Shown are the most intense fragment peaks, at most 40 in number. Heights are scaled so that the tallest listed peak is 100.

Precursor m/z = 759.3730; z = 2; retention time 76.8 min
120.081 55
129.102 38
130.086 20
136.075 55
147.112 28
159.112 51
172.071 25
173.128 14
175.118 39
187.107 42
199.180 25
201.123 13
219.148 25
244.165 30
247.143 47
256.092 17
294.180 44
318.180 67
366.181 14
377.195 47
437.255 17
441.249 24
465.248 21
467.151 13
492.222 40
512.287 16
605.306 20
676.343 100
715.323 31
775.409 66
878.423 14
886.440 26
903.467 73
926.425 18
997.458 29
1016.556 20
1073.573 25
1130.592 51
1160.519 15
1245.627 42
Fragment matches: 175.118 is y1, 377.195 is y3, 492.222 is y4, 605.306 is y5, 676.343 is y6, 775.409 is y7, 903.467 is y8, 1016.556 is y9, 1073.573 is y10, 1130.592 is y11, 1245.627 is y12, 172.071 is b2, 886.440 is y8-NH3, 256.092 is b3-NH3
Proposed peptide: NGTDGGLQVAIDAMR
Est. probability: 0.99
Backbone bonds with an ion: 12 of 14; Precursor neutral mass: 1516.731 Da

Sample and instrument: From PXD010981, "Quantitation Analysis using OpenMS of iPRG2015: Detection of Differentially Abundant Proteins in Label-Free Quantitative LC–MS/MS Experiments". Source organism: Saccharomyces cerevisiae. Experimental condition: strain: S288c (ATCC 204508); material: tryptic digest of whole cells with spiked-in protein digests; spike-in mixture: sample 1. Protein cleavage by trypsin. Fragmentation: HCD; instrument: Q Exactive.